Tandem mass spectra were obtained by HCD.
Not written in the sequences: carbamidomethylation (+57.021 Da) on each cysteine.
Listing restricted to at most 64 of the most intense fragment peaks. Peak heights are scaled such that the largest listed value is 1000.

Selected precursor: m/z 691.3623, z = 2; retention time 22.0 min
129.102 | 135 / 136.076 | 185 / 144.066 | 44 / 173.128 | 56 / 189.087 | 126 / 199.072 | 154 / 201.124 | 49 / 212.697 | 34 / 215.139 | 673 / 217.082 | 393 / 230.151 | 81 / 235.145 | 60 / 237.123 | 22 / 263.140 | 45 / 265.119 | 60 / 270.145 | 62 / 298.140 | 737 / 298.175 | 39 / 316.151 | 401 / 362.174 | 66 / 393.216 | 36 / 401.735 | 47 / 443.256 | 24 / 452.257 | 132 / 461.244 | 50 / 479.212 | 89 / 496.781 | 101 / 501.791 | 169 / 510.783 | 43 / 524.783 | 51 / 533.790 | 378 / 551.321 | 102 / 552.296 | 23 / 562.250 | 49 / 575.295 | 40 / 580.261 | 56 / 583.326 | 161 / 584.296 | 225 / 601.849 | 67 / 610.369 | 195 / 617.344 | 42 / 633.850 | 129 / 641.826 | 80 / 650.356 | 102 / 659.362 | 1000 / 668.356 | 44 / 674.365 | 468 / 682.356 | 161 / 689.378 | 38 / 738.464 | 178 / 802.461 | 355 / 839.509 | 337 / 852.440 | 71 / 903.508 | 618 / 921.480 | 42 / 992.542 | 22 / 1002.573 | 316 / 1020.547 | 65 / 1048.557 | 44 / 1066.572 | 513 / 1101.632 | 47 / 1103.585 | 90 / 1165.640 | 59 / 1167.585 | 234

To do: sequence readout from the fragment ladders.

The precursor m/z of 691.3623 at charge 2+ translates to a neutral mass of 1380.710 Da.

Stepping through the y ions from the C-terminus, beginning from water plus a proton (19.018):
y2 215.139: +196.121 = a mass that would fit P + V
y3 362.174: +147.035 = M(+15.99)
y4 461.244: +99.070 = V
y5 617.344: +156.100 = R
y6 674.365: +57.021 = G
y7 802.461: +128.096 = K
y8 903.508: +101.047 = T
y9 1066.572: +163.064 = Y
y10 1165.640: +99.068 = V
Subtracting the last y ion from MH+: 216.08 = a mass that would fit D + T, or E + S

The b ladder begins at 1.007 (a proton) and is read from the N-terminus:
b2 217.082: +216.075 = a mass that would fit D + T, or E + S
b3 316.151: +99.069 = V
b4 479.212: +163.061 = Y
b5 580.261: +101.049 = T
b? 921.480: +341.219 = a gap that this step does not resolve
b? 1020.547: +99.067 = V
b? 1167.585: +147.038 = M(+15.99)
End of the b ladder to MH+ - H2O: 196.12 = a mass that would fit P + V

Combined: <216.075>VYTKGRVM(ox)<196.121>. These steps give only the mass of each gap.

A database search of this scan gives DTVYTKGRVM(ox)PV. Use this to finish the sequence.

216.075 Da is DT, whose residues add up to 216.075.
196.121 Da is PV, whose residues add up to 196.121.
Calculated mass 1380.707 Da; observed 1380.710 Da.

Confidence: confident
Assigned peaks:
136.076 immonium Y
173.128 int. TV-CO
189.087 a2+
199.072 b2-H2O+
201.124 int. TV
215.139 y2+
217.082 b2+
230.151 int. TK
235.145 int. VY-CO
237.123 int. YT-CO
263.140 int. VY
265.119 int. YT
298.140 b3-H2O+
298.175 y3-CH4SO+
316.151 b3+
362.174 y3+
393.216 y7-NH3++
401.735 y7++
443.256 y8-H2O++
452.257 y8++
461.244 y4+
479.212 b4+
501.791 y9-CH4SO++
524.783 y9-H2O++
533.790 y9++
551.321 y10-CH4SO++
562.250 b5-H2O+
575.295 b10-H2O++
580.261 b5+
583.326 y10++
584.296 b10++
601.849 y11-CH4SO++
610.369 y6-CH4SO+
617.344 y5+
633.850 y11++
659.362 prec-CH4SO++
674.365 y6+
682.356 prec-H2O++
738.464 y7-CH4SO+
802.461 y7+
839.509 y8-CH4SO+
903.508 y8+
921.480 b8+
1002.573 y9-CH4SO+
1020.547 b9+
1048.557 y9-H2O+
1066.572 y9+
1103.585 b10-CH4SO+
1165.640 y10+
1167.585 b10+